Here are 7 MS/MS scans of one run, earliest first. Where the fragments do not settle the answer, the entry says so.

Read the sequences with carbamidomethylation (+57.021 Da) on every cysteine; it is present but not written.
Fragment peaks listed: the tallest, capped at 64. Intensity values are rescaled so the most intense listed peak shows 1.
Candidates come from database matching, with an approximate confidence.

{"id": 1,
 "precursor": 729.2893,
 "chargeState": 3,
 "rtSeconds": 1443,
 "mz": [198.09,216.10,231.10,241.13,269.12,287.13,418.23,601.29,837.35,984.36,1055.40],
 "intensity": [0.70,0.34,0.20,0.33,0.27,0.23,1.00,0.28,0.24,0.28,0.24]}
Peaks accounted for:
y_4+: 418.23
b_3+: 216.10
b_4+: 287.13
y_6-H3PO4+: 601.29
y_9-H3PO4+: 984.36
y_10-H3PO4+: 1055.40
b_3-H2O+: 198.09
b_4-H2O+: 269.12
ET internal: 231.10
Candidate sequences:
  AGSAETESATKAS[+79.9663]TDNS[+79.9663]PSSK (0.50)
  AGSAETESATKAST[+79.9663]DNS[+79.9663]PSSK (0.15)
  AGSAETES[+79.9663]ATKASTDNS[+79.9663]PSSK (0.05)
Neutral mass: 2184.846 Da

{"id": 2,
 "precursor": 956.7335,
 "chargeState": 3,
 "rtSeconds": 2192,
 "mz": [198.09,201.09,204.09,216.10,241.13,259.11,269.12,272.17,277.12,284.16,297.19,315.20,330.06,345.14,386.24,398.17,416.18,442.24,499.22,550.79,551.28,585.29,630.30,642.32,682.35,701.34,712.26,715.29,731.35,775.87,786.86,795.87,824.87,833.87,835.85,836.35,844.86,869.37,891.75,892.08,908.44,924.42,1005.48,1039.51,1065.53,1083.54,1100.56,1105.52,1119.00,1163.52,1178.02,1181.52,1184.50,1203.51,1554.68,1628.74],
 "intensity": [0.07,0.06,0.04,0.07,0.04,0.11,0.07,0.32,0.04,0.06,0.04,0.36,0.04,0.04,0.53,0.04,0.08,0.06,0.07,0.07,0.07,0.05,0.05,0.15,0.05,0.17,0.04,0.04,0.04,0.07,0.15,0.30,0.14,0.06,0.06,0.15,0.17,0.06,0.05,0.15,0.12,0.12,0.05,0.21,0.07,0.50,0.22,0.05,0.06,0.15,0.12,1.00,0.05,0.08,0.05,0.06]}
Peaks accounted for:
y_3+: 315.20
y_4+: 386.24
y_6+: 630.30
y_7+: 701.34
y_11+: 1100.56
y_11++: 550.79
b_3+: 216.10
b_5+: 416.18
y_3-H2O+: 297.19
y_11-NH3+: 1083.54
y_12-H3PO4++: 585.29
y_13-H3PO4++: 642.32
y_17-H3PO4++: 869.37
y_23-H3PO4++: 1178.02
b_3-H2O+: 198.09
b_4-H2O+: 269.12
b_5-H2O+: 398.17
b_6-H2O+: 499.22
b_8-H2O+: 715.29
GSAE internal: 345.14
Candidate sequences:
  AGSAETESATKAS[+79.9663]TDNS[+79.9663]PSSKAEDAPAK (0.60)
  AGSAETESATKAST[+79.9663]DNS[+79.9663]PSSKAEDAPAK (0.20)
Neutral mass: 2867.179 Da

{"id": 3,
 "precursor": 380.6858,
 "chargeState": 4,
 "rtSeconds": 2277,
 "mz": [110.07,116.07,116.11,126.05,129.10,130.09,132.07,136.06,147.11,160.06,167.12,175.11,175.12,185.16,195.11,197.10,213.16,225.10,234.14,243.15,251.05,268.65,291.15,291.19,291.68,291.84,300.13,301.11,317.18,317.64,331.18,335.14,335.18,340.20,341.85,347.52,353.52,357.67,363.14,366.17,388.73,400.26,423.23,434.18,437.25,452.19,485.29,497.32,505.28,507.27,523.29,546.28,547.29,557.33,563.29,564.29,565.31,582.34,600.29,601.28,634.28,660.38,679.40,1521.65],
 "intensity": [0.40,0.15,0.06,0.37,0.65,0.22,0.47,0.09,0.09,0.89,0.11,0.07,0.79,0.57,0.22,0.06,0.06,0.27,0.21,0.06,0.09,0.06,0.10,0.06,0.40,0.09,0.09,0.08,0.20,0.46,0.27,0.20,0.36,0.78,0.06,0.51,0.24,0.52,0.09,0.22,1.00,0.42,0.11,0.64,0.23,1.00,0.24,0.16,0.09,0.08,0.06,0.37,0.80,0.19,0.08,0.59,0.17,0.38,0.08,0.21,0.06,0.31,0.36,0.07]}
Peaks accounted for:
y_1+: 175.12
y_3+++: 130.09
y_4+: 485.29
y_4++: 243.15
y_5+: 582.34
y_5++: 291.68
y_6+: 679.40
y_6++: 340.20
y_7++: 388.73
y_8++: 437.25
y_8+++: 291.84
b_2+: 225.10
b_5-H3PO4+: 452.19
a_2+: 197.10
PPPGR internal: 505.28
imm(H): 110.07
Candidate sequences:
  HSS[+79.9663]SAPPPPPPGRR (0.55)
  HSSS[+79.9663]APPPPPPGRR (0.45)
Neutral mass: 1518.714 Da

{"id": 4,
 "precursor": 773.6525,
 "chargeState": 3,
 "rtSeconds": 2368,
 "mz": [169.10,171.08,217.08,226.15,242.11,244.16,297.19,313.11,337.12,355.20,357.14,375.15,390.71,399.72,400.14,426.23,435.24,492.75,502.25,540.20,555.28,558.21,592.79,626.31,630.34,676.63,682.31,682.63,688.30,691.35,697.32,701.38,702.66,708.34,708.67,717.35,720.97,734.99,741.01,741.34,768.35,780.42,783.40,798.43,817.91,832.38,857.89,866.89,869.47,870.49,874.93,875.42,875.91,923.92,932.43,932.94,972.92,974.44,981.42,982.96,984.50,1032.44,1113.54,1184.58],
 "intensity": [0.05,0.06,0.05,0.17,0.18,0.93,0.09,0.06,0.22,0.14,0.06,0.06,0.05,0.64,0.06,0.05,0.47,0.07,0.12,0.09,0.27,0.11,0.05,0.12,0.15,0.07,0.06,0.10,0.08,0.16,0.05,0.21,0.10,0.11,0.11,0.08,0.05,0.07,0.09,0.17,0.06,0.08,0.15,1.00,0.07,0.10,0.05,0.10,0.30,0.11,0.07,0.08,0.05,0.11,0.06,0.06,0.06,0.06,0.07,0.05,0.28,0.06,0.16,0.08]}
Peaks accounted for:
y_2+: 244.16
y_4+: 502.25
y_5+: 630.34
y_6+: 701.38
y_7+: 798.43
y_7++: 399.72
y_8+: 869.47
y_8++: 435.24
y_9+: 984.50
y_9++: 492.75
y_10+: 1113.54
y_11+: 1184.58
y_11++: 592.79
y_15++: 832.38
y_19+++: 720.97
b_4+: 375.15
y_2-H2O+: 226.15
y_3-H2O+: 355.20
y_7-H2O+: 780.42
y_7-H2O++: 390.71
y_8-H2O++: 426.23
y_13-H3PO4++: 691.35
y_15-H3PO4++: 783.40
y_16-H3PO4++: 866.89
y_17-H3PO4++: 923.92
y_18-H3PO4++: 981.42
b_3-H2O+: 242.11
b_4-H2O+: 357.14
b_6-H3PO4+: 558.21
AP internal: 169.10
TD internal: 217.08
PAK internal: 297.19
PAKEE internal: 555.28
Candidate sequences:
  ASTDNS[+79.9663]PSS[+79.9663]KAEDAPAKEEPK (0.90)
  ASTDNS[+79.9663]PS[+79.9663]SKAEDAPAKEEPK (0.10)
PTMs: phosphorylation on S6 and phosphorylation on S9
Elemental formula: C88H145N25O44P2
Neutral mass: 2317.936 Da

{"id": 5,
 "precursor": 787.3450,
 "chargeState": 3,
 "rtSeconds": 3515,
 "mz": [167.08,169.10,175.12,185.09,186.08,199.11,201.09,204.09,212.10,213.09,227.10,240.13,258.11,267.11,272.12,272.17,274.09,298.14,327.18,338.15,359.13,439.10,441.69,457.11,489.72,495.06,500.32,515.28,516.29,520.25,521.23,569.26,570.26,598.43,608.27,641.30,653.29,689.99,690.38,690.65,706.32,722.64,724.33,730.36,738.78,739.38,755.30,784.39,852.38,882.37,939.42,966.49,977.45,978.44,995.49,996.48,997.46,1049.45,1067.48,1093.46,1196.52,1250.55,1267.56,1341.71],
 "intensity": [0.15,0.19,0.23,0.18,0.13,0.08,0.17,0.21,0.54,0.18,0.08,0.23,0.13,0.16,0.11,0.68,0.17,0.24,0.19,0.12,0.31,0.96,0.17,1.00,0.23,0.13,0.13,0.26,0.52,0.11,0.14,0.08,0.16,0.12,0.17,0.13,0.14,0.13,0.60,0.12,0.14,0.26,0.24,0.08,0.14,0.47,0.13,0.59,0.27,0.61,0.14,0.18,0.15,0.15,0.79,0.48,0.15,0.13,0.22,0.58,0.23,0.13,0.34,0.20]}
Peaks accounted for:
y_1+: 175.12
y_2+: 272.17
y_8+: 882.37
y_8++: 441.69
y_10+: 1093.46
b_2+: 267.11
b_3+: 338.15
b_6+: 653.29
b_7+: 724.33
b_8+: 852.38
b_9+: 939.42
b_11+: 1067.48
b_12+: 1196.52
b_13+: 1267.56
y_8-H3PO4+: 784.39
y_10-H3PO4+: 995.49
b_4-H2O++: 204.09
b_5-H2O+: 520.25
b_7-H2O+: 706.32
b_10-H2O++: 489.72
GAE internal: 258.11
AEA internal: 272.12
EAP internal: 298.14
Candidate sequences:
  EHASIDAQSGAEAPNPSTSAS[+79.9663]PR (0.65)
  EHASIDAQSGAEAPNPSTS[+79.9663]ASPR (0.15)
  EHASIDAQSGAEAPNPST[+79.9663]SASPR (0.10)
  EHASIDAQSGAEAPNPS[+79.9663]TSASPR (0.05)
Neutral mass: 2359.013 Da

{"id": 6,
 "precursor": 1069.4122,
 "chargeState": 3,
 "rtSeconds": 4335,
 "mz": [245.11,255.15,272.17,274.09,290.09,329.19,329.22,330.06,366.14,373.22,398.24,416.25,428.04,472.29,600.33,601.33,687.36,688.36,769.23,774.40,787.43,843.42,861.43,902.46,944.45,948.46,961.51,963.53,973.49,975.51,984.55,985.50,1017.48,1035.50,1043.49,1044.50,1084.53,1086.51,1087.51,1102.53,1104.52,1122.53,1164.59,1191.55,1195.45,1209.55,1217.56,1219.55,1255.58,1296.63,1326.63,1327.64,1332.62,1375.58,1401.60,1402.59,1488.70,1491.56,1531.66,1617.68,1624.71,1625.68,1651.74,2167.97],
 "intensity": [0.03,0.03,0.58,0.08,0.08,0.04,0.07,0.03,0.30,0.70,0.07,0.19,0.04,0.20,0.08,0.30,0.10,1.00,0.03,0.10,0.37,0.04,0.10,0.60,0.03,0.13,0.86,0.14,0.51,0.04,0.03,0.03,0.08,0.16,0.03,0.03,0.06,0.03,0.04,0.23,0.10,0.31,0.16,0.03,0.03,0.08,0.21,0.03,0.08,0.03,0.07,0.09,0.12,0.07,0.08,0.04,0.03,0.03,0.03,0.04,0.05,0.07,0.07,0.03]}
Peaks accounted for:
y_2+: 272.17
y_3+: 373.22
y_4+: 472.29
y_5+: 601.33
y_6+: 688.36
y_7+: 787.43
y_8+: 902.46
y_9+: 973.49
y_10+: 1102.53
y_11+: 1217.56
b_3+: 329.22
b_4+: 416.25
b_6+: 600.33
b_7+: 687.36
b_8+: 774.40
b_9+: 861.43
b_10+: 948.46
b_11+: 1035.50
b_12+: 1122.53
b_13+: 1209.55
y_2-NH3+: 255.15
y_10-H2O+: 1084.53
y_13-H3PO4+: 1401.60
y_15-H3PO4+: 1617.68
b_4-H2O+: 398.24
b_9-H2O+: 843.42
b_11-H2O+: 1017.48
b_12-H2O+: 1104.52
b_13-H2O+: 1191.55
Candidate sequences:
  KVTSPSSSSSSSSS[+79.9663]DSES[+79.9663]DDEADVSEVTPR (0.55)
  KVTSPSSSSSSSSS[+79.9663]DS[+79.9663]ESDDEADVSEVTPR (0.10)
  KVTSPSSSSSSSSSDS[+79.9663]ES[+79.9663]DDEADVSEVTPR (0.10)
  KVTSPSSSSSSSS[+79.9663]SDSES[+79.9663]DDEADVSEVTPR (0.05)
Neutral mass: 3205.215 Da

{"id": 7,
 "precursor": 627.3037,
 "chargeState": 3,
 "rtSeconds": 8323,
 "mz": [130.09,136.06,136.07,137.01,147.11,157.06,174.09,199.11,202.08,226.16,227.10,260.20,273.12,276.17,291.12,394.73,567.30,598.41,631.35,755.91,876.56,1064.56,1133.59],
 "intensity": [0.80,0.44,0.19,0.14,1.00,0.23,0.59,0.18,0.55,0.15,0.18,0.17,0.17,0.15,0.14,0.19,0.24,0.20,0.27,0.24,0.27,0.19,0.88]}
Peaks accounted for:
y_1+: 147.11
y_2+: 260.20
y_7++: 394.73
y_9+: 1064.56
b_2+: 202.08
b_3+: 273.12
y_1-NH3+: 130.09
y_10-H3PO4+: 1133.59
y_10-H3PO4++: 567.30
y_11-H3PO4++: 631.35
a_2+: 174.09
FK internal: 276.17
Candidate sequences:
  NSATFKS[+79.9663]FEDRVGTIK (0.95)
PTMs: phosphorylation on S7
Elemental formula: C79H127N22O29P
Neutral mass: 1878.889 Da

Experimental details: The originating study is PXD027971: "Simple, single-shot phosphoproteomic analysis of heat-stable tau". Organisms in this study: Macaca mulatta and Rattus norvegicus. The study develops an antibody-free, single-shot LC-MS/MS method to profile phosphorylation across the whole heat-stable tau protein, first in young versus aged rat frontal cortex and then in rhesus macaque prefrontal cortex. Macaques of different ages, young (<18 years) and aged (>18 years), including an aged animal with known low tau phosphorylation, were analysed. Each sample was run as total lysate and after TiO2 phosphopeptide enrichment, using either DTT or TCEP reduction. Heat-stable (boiled, high salt, beta-mercaptoethanol) brain lysate; DTT or TCEP reduction, iodoacetamide alkylation, trypsin digestion, C18 desalting; total or TiO2-enriched phosphopeptides; nanoAcquity C18 140 min gradient, Q Exactive Plus, top-20 DDA HCD. Conditions of this sample: material: dorsolateral prefrontal cortex; time: 15.5 years of age; age group: young; extract: heat-stable fraction, TiO2 phosphopeptide enrichment. Protease: trypsin.